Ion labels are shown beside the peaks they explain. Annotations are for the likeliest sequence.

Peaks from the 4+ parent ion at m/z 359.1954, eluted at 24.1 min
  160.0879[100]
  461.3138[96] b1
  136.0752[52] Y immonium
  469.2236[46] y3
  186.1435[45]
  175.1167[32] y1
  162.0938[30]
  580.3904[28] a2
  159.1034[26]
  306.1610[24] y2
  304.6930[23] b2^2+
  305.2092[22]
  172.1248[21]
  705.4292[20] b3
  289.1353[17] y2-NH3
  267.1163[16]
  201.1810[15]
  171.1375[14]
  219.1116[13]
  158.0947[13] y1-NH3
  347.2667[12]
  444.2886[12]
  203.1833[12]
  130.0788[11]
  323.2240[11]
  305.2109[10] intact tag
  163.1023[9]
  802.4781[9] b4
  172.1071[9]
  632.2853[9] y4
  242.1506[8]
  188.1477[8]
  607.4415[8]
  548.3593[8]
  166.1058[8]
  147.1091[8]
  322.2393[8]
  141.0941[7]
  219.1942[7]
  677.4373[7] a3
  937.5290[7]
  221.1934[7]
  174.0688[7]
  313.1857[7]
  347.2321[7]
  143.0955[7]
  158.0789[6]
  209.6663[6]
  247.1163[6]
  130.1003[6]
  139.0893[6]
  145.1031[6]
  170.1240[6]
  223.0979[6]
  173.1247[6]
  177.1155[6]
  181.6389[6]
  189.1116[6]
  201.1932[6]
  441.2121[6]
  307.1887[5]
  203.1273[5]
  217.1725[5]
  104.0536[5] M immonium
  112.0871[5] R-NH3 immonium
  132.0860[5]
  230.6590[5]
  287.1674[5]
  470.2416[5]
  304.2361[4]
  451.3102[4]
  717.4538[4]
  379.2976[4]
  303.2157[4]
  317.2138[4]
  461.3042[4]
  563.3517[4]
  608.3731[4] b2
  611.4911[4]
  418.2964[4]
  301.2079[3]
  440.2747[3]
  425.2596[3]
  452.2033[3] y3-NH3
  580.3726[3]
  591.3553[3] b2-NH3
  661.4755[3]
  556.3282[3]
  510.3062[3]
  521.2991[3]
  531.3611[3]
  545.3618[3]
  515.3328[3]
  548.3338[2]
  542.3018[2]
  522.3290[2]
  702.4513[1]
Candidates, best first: {"[iTRAQ8plex]-RFPPYYMR": "99%"}
Modified residues: an iTRAQ 8-plex tag on the N-terminus; Chemical formula: C61[13C]7H100N17[15N]O14S; Theoretical neutral mass: 1432.7592 Da; Error: -4.7 ppm; Intensity explained: 37%; Bonds covered: 7 of 7; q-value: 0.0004; Species: Mus musculus; Precursor neutral mass: 1432.752 Da

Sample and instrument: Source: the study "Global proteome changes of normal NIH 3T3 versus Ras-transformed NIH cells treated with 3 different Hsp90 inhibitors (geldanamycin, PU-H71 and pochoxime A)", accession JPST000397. The sample was sourced from Mus musculus. Conditions of this sample: material: cultured fibroblast cells; time: 24 h treatment; medium: DMEM with 10% fetal bovine serum; mixed in run: normal NIH-3T3 and Ras-transformed NIH-3T3 cells treated with vehicle (DMSO), geldanamycin, PU-H71 or pochoxime A. The proteins underwent trypsin digestion. Tandem mass spectra were obtained on TripleTOF 5600.